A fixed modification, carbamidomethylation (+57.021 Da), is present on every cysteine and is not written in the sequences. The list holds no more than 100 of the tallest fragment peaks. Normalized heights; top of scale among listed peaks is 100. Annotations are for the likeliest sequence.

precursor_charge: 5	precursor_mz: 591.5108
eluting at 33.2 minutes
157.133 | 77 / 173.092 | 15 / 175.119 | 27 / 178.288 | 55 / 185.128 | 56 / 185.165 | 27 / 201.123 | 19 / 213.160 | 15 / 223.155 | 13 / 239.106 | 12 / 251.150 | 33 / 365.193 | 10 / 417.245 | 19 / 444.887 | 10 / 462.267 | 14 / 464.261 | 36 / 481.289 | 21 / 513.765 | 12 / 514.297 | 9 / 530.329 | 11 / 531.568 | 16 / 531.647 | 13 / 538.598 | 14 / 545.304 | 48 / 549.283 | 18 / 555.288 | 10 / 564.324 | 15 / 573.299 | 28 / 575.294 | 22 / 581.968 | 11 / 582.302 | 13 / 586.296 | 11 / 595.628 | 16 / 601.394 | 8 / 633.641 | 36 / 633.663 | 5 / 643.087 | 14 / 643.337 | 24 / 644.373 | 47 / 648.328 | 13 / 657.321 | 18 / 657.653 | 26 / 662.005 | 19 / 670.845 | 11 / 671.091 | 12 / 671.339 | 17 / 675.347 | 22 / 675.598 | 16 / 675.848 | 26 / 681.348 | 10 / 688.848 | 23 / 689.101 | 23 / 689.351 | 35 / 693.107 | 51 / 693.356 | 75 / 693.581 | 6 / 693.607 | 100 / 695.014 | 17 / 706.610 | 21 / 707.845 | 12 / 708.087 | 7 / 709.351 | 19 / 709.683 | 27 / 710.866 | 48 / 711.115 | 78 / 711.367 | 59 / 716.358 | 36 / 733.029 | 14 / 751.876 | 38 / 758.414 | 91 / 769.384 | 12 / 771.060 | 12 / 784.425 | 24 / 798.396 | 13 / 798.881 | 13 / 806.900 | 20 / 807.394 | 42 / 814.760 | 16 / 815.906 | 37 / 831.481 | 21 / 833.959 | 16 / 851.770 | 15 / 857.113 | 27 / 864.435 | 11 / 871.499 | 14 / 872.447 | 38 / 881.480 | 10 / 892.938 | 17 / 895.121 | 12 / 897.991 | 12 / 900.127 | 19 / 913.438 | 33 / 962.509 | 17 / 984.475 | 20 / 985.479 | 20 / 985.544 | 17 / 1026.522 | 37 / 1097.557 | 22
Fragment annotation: {"y1+ +R": 175.12, "y3+ +LE": 417.25, "y4+ +Q": 545.30, "y5+ +V": 644.37, "y6+ +N": 758.41, "y7+ +L": 871.50, "y8+ +N": 985.54, "y12++": 716.36, "y13++ +A": 751.88, "y14++ +Q": 815.91, "y15++ +I": 872.45, "y15+++": 581.97, "y22+++": 857.11, "y23+++ +E": 900.13, "b2+ +LA": 185.13, "b10+": 1097.56, "b10++": 549.28, "b19+++": 695.01, "y12-NH3++": 707.85, "y14-H2O++": 806.90, "y14-NH3++": 807.39, "a2+": 157.13, "int HNL": 365.19, "y15+++ isotope": 582.30}
Best candidate: LAAEQGRLEEIIQAHDGHNLNVQLER (confidence 99%)
Modifications: none
Molecular formula: C125H205N41O42
Calculated monoisotopic mass: 2952.5166 Da
Precursor mass error: +0.4 ppm
Bonds covered: 15 of 25
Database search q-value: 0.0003
From protein: Energy-dependent translational throttle protein EttA (ettA, P0A9W4)
Residues: 121-146
Species: Escherichia coli

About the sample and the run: The sample analysed here came from Escherichia coli. The study develops and validates false-discovery-rate estimation for protein-protein interactions identified by crosslinking mass spectrometry in E. coli. In this dataset, complexes affinity-purified from E. coli K12 strains with endogenously SPA-tagged RpoB, NusG or YacL were crosslinked with the photoactivatable crosslinker sulfo-SDA. Crosslinked peptides were separated by size exclusion and acquired per fraction in duplicate injections to map the binding site of YacL on RNA polymerase. The sample: run type: fraction series; strain: K12; material: affinity pull-down eluate from cell lysate; genotype: SPA-tagged nusG; treatment: anti-FLAG pull-down, bait NusG; extract: sulfo-SDA crosslinked tryptic peptides, peptide size exclusion fraction; fraction: SEC fraction 07. The sample was digested using trypsin. Tandem mass spectra were obtained on Orbitrap Fusion Lumos.